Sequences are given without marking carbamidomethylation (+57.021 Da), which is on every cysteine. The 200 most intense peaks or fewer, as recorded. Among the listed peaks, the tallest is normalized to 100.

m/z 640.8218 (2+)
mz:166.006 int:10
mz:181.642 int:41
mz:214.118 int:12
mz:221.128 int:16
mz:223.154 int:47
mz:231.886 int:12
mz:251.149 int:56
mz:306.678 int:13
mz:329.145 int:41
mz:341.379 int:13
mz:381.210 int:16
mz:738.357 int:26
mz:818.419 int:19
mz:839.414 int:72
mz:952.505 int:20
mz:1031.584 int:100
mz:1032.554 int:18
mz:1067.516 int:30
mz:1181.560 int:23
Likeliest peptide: VNDITDLEFSK
Assignment confidence: 99%
Next best: nothing close
Bonds covered: 6 of 10
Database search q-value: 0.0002
From protein: Nucleoporin NUP82 (NUP82, P40368)
Position in protein: 179-189
Species: Saccharomyces cerevisiae
Marked peaks: 214.12 [b2]; 329.15 [b3]; 381.21 [y3]; 738.36 [y6]; 839.41 [y7]; 952.51 [y8]; 1067.52 [y9]; 1181.56 [y10]

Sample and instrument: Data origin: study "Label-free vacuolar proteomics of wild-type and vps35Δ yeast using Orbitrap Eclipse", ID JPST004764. Sampled organism(s): Saccharomyces cerevisiae. Experimental condition: strain: BY4741; material: isolated vacuoles; genotype: wild type; time: stationary phase. The digestion used trypsin. Run on Orbitrap Eclipse, fragmented with HCD.